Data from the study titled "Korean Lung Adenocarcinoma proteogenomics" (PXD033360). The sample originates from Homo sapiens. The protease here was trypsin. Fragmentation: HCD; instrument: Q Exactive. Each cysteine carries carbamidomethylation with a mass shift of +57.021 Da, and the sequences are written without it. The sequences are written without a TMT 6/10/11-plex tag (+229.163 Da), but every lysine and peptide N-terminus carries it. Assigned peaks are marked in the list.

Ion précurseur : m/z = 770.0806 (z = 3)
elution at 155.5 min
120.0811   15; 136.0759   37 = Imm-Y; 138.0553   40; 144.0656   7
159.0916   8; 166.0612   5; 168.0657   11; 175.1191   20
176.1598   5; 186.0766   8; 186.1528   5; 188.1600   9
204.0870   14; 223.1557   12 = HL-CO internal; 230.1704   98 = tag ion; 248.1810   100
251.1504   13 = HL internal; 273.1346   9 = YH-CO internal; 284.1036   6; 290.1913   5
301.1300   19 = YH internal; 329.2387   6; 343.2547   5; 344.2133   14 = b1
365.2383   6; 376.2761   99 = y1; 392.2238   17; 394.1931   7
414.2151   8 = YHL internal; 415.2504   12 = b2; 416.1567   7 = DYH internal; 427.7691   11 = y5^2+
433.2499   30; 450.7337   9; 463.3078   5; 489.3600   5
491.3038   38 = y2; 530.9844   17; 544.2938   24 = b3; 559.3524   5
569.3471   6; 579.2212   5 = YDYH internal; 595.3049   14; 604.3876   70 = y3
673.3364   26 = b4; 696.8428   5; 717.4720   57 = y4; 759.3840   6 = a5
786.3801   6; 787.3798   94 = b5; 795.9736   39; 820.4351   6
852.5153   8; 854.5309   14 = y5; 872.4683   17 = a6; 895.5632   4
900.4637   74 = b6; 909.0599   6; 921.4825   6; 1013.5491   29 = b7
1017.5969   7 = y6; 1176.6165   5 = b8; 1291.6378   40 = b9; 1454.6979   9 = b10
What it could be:
1. NAEENLIYDYHLIDK (confidence 99%)
Theoretical neutral mass: 2307.2153 Da; Share of listed intensity explained: 64%; Cleavages seen: 14 of 14; Protein's organism: Homo sapiens; Measured neutral mass: 2307.220 Da; Residues the ladder does not order: none